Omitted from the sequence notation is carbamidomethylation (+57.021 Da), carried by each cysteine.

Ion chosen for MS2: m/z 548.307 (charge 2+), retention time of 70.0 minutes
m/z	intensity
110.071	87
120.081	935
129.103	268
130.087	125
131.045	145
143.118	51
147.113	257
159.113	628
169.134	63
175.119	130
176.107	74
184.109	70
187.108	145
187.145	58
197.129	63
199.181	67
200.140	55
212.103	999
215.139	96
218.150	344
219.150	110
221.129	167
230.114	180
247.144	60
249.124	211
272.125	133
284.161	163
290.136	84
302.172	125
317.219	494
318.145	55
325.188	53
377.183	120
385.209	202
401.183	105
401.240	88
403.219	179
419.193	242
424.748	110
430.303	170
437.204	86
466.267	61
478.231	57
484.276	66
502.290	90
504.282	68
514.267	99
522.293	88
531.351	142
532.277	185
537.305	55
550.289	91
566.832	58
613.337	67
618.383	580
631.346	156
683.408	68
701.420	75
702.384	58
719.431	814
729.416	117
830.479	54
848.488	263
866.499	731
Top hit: [Carbamyl]-SVFTSTIVAK (0.99)
Mods: carbamylation on the N-terminus | Intensity explained: 72% | Cleavages seen: 9 of 9 | Measured neutral mass: 1094.599 Da | Residues whose order the peaks leave open: none
Peak identities: 212.103 (b2-H2O), 120.081 (imm F), 719.431 (y7), 866.499 (y8), 618.383 (y6), 317.219 (y3), 218.150 (y2), 129.103 (y1-H2O), 848.488 (y8-H2O), 147.113 (y1), 249.124 (int FT), 230.114 (b2), 403.219 (int TSTI), 430.303 (y4), 221.129 (int FT-CO), 284.161 (int STI-H2O), 131.045 (b1), 531.351 (y5), 272.125 (int TST-H2O), 130.087 (y1-NH3), 302.172 (int STI), 377.183 (b3), 424.748 (y8-H2O 2+), 219.150 (int VF-CO), 215.139 (int TI), 401.240 (int STIV), 437.204 (int FTST), 290.136 (int TST), 701.420 (y7-H2O), 197.129 (int TI-H2O), 247.144 (int VF), 187.145 (int TI-CO), 478.231 (b4), 200.140 (y2-H2O)

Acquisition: Taxonomy: Homo sapiens. Sample details: clinical group: histologically normal; time: fetal; material: placenta; extract: basic reversed-phase peptide fractionation; method: basic reversed-phase fractionation, LTQ Orbitrap Elite; fraction: 19. The peptides result from digestion with trypsin. Peptides were fragmented with HCD.